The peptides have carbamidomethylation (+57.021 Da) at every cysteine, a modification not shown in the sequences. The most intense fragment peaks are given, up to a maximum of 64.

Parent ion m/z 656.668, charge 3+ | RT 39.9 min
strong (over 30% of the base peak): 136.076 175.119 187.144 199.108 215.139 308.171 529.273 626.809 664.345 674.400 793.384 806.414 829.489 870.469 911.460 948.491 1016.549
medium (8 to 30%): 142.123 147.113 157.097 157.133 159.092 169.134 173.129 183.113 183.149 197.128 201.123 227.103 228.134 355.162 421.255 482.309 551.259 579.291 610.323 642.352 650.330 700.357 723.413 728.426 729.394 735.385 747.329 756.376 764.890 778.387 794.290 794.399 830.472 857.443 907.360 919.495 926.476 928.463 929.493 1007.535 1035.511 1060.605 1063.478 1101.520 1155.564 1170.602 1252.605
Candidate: LTPEQTQYHFLSGFTAK, very high
Elemental formula: C91H134N22O27
Calculated monoisotopic mass: 1966.9789 Da
Matched intensity: 27%
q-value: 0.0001
Precursor neutral mass: 1966.982 Da
Peak identities: 147.113 [y1], 610.323 [y6], 723.413 [y7], 870.469 [y8], 1007.535 [y9], 1170.602 [y10], 700.357 [y12(2+)], 215.139 [b2], 911.460 [b16(2+)], 201.123 [y2-NH3], 197.128 [b2-H2O], 187.144 [a2], 355.162 [int PEQ], 747.329 [int PEQTQY], 136.076 [immonium Y]

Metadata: The protease used was trypsin. Run on Q Exactive HF, fragmented with HCD.